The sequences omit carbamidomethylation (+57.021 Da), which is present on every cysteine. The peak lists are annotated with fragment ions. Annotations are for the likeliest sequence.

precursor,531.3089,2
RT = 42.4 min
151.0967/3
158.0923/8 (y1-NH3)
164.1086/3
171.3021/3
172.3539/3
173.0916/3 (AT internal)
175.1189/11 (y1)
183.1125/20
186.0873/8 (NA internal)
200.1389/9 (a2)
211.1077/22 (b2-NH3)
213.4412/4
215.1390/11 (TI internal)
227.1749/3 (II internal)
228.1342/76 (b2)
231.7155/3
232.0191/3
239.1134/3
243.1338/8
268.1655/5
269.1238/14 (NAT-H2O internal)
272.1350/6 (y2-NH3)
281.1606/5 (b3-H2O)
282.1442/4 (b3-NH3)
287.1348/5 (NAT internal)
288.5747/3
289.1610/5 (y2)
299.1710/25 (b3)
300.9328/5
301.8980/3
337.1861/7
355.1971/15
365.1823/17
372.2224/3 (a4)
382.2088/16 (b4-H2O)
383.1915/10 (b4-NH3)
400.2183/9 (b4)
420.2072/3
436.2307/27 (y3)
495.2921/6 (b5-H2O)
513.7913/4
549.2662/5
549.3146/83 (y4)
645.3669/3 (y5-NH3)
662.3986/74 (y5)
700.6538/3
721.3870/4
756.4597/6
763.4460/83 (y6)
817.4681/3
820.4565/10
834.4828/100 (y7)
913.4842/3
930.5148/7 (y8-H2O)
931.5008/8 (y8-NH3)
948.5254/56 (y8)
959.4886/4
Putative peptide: INATIIFNR (high, 99%)
Mods: none
Chemical formula: C48H80N14O13

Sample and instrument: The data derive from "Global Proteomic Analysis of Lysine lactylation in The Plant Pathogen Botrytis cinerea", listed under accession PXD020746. The sample: organism: Botrytis cinerea; strain: B05.10; material: mycelium; genotype: wild type; medium: YEPD; extract: anti-lactyllysine enriched tryptic peptides. Proteins were proteolysed with trypsin. Instrument: Q Exactive HF, HCD.